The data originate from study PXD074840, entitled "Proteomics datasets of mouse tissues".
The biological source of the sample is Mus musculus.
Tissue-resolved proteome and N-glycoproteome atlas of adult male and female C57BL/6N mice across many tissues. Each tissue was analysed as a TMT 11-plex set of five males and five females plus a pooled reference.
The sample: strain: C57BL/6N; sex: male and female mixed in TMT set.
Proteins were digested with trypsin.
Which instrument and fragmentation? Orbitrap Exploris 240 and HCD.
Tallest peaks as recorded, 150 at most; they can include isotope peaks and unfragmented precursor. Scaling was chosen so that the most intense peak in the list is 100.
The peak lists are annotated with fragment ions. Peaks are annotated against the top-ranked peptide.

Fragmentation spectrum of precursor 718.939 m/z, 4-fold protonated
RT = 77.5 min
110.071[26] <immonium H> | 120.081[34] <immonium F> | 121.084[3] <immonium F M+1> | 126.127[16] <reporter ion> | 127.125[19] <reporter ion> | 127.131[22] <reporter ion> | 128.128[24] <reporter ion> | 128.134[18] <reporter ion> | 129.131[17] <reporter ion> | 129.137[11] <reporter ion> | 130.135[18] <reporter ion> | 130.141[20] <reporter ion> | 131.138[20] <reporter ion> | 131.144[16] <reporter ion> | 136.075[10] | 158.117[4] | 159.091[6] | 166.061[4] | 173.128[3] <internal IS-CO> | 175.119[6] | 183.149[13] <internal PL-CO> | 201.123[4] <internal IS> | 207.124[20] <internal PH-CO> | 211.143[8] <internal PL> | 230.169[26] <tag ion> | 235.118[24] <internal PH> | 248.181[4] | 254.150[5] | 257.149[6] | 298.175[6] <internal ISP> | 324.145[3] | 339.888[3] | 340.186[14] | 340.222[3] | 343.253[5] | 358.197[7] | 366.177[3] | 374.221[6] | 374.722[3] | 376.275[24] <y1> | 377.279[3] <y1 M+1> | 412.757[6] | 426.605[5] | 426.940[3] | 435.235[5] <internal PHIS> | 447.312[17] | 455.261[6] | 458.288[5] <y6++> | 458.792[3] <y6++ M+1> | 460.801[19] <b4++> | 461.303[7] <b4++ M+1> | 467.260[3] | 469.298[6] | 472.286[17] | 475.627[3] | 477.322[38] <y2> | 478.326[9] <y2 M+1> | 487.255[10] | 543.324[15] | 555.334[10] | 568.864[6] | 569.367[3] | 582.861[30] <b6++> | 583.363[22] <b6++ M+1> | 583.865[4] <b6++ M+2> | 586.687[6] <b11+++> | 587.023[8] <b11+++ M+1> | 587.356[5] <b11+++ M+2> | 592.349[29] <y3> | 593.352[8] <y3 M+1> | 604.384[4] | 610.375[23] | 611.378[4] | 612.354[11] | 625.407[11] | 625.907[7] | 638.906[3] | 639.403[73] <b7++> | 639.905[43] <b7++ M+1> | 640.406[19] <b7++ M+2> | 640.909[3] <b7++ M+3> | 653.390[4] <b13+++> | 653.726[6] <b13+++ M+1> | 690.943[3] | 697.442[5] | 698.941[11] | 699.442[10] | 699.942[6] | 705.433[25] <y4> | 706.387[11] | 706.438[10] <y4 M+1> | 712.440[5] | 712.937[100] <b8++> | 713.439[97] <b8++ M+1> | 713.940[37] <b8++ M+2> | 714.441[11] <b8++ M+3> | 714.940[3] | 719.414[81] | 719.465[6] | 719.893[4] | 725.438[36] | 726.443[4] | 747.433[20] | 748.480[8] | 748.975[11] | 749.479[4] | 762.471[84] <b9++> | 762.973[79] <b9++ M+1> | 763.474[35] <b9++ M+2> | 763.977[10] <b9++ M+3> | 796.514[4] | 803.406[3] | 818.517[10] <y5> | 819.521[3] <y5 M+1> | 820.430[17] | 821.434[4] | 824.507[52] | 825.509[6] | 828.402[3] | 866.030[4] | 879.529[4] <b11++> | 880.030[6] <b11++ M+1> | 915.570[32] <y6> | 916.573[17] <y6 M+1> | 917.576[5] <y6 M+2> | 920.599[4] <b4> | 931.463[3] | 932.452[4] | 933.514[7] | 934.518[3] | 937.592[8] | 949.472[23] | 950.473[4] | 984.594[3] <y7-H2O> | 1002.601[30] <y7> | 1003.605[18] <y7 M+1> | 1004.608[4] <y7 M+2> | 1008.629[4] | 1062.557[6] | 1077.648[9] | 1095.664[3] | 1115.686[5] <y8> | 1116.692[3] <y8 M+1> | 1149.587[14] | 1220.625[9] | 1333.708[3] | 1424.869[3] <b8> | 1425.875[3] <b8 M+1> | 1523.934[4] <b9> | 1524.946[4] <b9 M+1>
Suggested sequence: [TMT6plex]-SVFK[TMT6plex]PFIFVPHISPLLDTK[TMT6plex] (confidence 99%)
Modified residues: a TMT 6/10/11-plex tag on the N-terminus, a TMT 6/10/11-plex tag on K4 and a TMT 6/10/11-plex tag on K19
Explained intensity: 67%
Bond coverage: 13 of 18
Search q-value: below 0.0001
From protein: Secernin-3 (Scrn3, Q3TMH2)
Residues: 305-323
Species: Mus musculus
Observed mass: 2871.727 Da
Residues whose order the peaks leave open: S1-K4, P5-F6, P10-H11